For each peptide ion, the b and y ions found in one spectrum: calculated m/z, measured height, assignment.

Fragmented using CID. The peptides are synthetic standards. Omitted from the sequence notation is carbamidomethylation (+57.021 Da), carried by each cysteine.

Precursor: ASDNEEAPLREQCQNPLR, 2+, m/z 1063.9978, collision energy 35
385.256 7 y3
388.146 1 b4
499.299 4 y4
517.189 1 b5
542.257 1 b10(2+)
600.799 2 y9(2+)
627.357 3 y5
646.231 1 b6
657.341 1 y10(2+)
670.807 1 b12(2+)
705.867 15 y11(2+)
717.269 1 b7
741.386 100 y12(2+)
750.823 1 b13(2+)
787.388 7 y6
814.321 1 b8
814.852 1 b14(2+)
870.428 4 y14(2+)
871.874 1 b15(2+)
915.447 22 y7
920.400 4 b16(2+)
976.942 11 b17(2+)
984.963 22 y16(2+)
1028.479 4 y17(2+)
1044.489 14 y8
1083.506 5 b10
1200.590 1 y9
1212.549 10 b11
1313.674 1 y10
1340.608 6 b12
1410.727 1 y11
1481.764 1 y12
1500.638 2 b13
1610.807 1 y13
1628.697 4 b14
1739.849 1 y14
1742.740 14 b15
1853.892 1 y15
1952.877 7 b17

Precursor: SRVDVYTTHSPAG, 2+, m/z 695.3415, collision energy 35
244.129 28 y3
244.140 28 b2
285.138 1 y6(2+)
331.161 15 y4
343.209 1 b3
411.211 1 b7(2+)
417.193 1 y8(2+)
458.236 23 b4
468.220 8 y5
524.241 1 y10(2+)
530.265 15 b9(2+)
557.304 12 b5
569.268 6 y6
573.775 100 y11(2+)
573.781 100 b10(2+)
622.307 12 b11(2+)
657.826 35 b12(2+)
670.315 8 y7
720.367 13 b6
821.415 12 b7
833.379 9 y8
922.463 22 b8
932.447 11 y9
1047.474 1 y10
1059.522 41 b9
1146.543 94 y11
1146.554 94 b10
1243.607 1 b11

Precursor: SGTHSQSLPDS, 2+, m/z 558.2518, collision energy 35
221.077 1 y2
246.108 1 b3
299.633 1 b6(2+)
318.130 66 y3
343.149 1 b7(2+)
383.167 1 b4
399.691 1 b8(2+)
431.214 3 y4
435.701 1 y8(2+)
448.217 3 b9(2+)
470.199 1 b5
505.731 12 b10(2+)
514.736 1 y10(2+)
518.246 1 y5
598.258 3 b6
646.304 1 y6
685.290 3 b7
733.336 1 y7
798.374 100 b8
870.395 1 y8
895.427 1 b9
971.443 1 y9
1010.454 1 b10

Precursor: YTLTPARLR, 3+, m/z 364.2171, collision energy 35
175.119 4 y1
222.656 1 y3(2+)
258.174 1 y4(2+)
265.118 13 b2
288.203 1 y2
306.701 3 y5(2+)
357.224 9 y6(2+)
378.202 1 b3
402.224 1 b7(2+)
413.767 100 y7(2+)
444.304 1 y3
464.290 19 y8(2+)
479.250 1 b4
515.341 1 y4
576.303 1 b5
612.394 1 y5
647.340 1 b6
713.442 1 y6

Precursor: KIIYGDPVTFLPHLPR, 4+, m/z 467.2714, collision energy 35
175.119 1 y1
178.139 1 b3(2+)
193.132 1 y3(2+)
207.127 1 y5(3+)
242.186 1 b2
244.822 1 y6(3+)
259.670 1 b4(2+)
261.661 1 y4(2+)
272.172 1 y2
288.181 1 b5(2+)
310.187 2 y5(2+)
327.527 6 y8(3+)
345.695 6 b6(2+)
355.270 6 b3
360.550 1 y9(3+)
366.729 3 y6(2+)
385.256 5 y3
392.901 100 y10(3+)
394.221 15 b7(2+)
431.243 5 y11(3+)
440.264 13 y7(2+)
443.755 13 b8(2+)
450.251 5 y12(3+)
490.787 61 y8(2+)
494.279 5 b9(2+)
494.610 5 b13(3+)
504.605 4 y13(3+)
518.334 5 b4
522.315 1 y4
532.305 2 b14(3+)
540.322 11 y9(2+)
542.300 2 y14(3+)
564.656 1 b15(3+)
575.355 3 b5
579.994 5 y15(3+)
588.848 27 y10(2+)
619.367 2 y5
624.355 1 b11(2+)
646.362 1 y11(2+)
674.872 1 y12(2+)
690.382 29 b6
732.452 1 y6
741.411 1 b13(2+)
756.404 1 y13(2+)
787.435 9 b7
846.480 1 b15(2+)
869.488 1 y15(2+)
879.520 1 y7
886.503 1 b8
980.568 1 y8
987.551 1 b9
1079.636 1 y9
1134.619 1 b10

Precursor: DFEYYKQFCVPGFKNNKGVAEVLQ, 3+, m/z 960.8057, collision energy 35
359.229 3 y3
392.145 16 b3
422.250 1 y8(2+)
479.272 1 y9(2+)
487.716 1 b7(2+)
488.271 3 y4
536.293 2 y10(2+)
555.209 17 b4
559.309 5 y5
561.251 6 b8(2+)
600.341 4 y11(2+)
641.266 15 b9(2+)
658.377 5 y6
673.875 6 y12(2+)
690.800 9 b10(2+)
702.386 2 y13(2+)
715.398 7 y7
718.272 23 b5
739.326 2 b11(2+)
750.912 100 y14(2+)
767.837 2 b12(2+)
800.446 6 y15(2+)
841.371 10 b13(2+)
843.493 9 y8
846.367 8 b6
880.462 14 y16(2+)
905.419 7 b14(2+)
962.440 2 b15(2+)
974.425 15 b7
1018.025 8 y18(2+)
1019.462 26 b16(2+)
1071.579 18 y10
1082.073 41 y19(2+)
1083.509 38 b17(2+)
1121.494 22 b8
1161.554 41 b19(2+)
1163.604 50 y20(2+)
1197.073 9 b20(2+)
1199.674 10 y11
1245.136 11 y21(2+)
1281.525 20 b9
1311.128 47 b22(2+)
1346.743 4 y12
1380.593 74 b10
1403.764 4 y13
1477.646 1 b11
1500.817 24 y14
1534.667 2 b12
1599.885 1 y15
1681.736 3 b13
1759.916 1 y16
1809.830 1 b14
1906.984 1 y17
1923.873 1 b15